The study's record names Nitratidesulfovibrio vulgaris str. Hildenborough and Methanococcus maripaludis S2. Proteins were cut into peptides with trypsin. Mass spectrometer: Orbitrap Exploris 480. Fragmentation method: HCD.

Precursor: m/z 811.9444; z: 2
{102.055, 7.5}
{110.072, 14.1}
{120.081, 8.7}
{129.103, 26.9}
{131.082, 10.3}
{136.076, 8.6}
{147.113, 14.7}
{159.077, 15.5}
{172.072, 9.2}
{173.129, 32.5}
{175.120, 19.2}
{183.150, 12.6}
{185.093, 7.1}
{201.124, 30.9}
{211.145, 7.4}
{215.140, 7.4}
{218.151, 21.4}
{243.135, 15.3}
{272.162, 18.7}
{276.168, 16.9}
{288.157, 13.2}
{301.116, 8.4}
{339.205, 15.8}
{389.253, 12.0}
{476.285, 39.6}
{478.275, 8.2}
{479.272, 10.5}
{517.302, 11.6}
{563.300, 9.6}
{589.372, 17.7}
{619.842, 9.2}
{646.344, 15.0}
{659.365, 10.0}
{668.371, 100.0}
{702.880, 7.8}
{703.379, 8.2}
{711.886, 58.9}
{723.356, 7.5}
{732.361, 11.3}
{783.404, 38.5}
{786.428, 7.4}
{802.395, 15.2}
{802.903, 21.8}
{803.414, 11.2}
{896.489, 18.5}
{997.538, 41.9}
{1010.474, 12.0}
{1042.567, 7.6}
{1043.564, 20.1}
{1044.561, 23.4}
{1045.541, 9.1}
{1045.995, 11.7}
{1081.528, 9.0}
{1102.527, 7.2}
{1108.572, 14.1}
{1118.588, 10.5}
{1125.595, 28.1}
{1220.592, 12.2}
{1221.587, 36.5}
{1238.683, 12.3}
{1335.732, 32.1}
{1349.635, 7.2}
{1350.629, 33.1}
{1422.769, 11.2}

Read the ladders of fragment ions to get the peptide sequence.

The precursor at m/z 811.9444 with charge 2+ has a neutral mass of 1621.874 Da.

Start at 19.018 (water plus a proton) and follow the y series from the C-terminus:
y1 147.113: +128.095 = K
y2 218.151: +71.038 = A
y 517.302: +299.151 = a mass that would fit L/I + W
y 646.344: +129.042 = E
y 783.404: +137.060 = H
y 896.489: +113.085 = L/I
y 997.538: +101.049 = T
y 1125.595: +128.057 = Q
y 1238.683: +113.088 = L/I
y 1335.732: +97.049 = P
y 1422.769: +87.037 = S
Taking the last y ion from MH+ leaves 200.11 = a mass that would fit L/I + S, or T + V

For the b series, read from the N-terminus and start from a proton (1.007):
b2 201.124: +200.117 = a mass that would fit L/I + S, or T + V
b3 288.157: +87.033 = S

Putting the steps together: (200.117 Da)SPLQTLHE(299.151 Da)AK. This is not a full sequence. L is written for L/I.

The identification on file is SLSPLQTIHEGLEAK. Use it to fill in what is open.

SL weighs 200.116, for the gap of 200.117.
GLE weighs 299.148, for the gap of 299.151.
The peptide's calculated mass is 1621.868 Da.

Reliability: 99%
Peaks accounted for: 102.055 (imm(E)); 110.072 (imm(H)); 129.103 (y1-H2O); 147.113 (y1); 173.129 (a2); 183.150 (internal PL-CO); 185.093 (internal SP); 201.124 (b2); 211.145 (internal PL); 215.140 (internal TI); 218.151 (y2); 243.135 (internal LE); 288.157 (b3); 339.205 (internal PLQ); 517.302 (y5); 563.300 (y10 2+); 619.842 (y11 2+); 646.344 (y6); 659.365 (y12-H2O 2+); 668.371 (y12 2+); 702.880 (y13-H2O 2+); 703.379 (b13 2+); 711.886 (y13 2+); 783.404 (y7); 896.489 (y8); 997.538 (y9); 1108.572 (y10-NH3); 1125.595 (y10); 1238.683 (y11); 1335.732 (y12); 1422.769 (y13)